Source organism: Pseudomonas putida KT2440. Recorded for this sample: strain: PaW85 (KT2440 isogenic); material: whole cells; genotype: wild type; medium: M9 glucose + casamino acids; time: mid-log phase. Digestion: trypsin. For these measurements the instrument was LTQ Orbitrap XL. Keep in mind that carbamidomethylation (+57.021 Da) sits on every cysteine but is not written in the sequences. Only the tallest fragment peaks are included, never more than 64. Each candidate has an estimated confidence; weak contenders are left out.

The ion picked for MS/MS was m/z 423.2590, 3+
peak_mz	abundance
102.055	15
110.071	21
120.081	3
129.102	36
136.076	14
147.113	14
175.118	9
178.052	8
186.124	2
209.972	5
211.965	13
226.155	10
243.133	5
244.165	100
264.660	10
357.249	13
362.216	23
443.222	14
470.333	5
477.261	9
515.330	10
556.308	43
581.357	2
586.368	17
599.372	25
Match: GAKGELLELLPK - tentative, 50% or GAKGELLEILPK - tentative, 50%
Precursor neutral mass: 1266.755 Da
Peak annotations under the best match: [(102.055, "immonium E"), (120.081, "b(3)-H2O++"), (129.102, "y(1)-H2O"), (147.113, "y(1)"), (186.124, "internal KG"), (226.155, "y(2)-H2O"), (243.133, "internal EL"), (244.165, "y(2)"), (357.249, "y(3)"), (443.222, "b(5)"), (470.333, "y(4)"), (556.308, "b(6)"), (599.372, "y(5)")]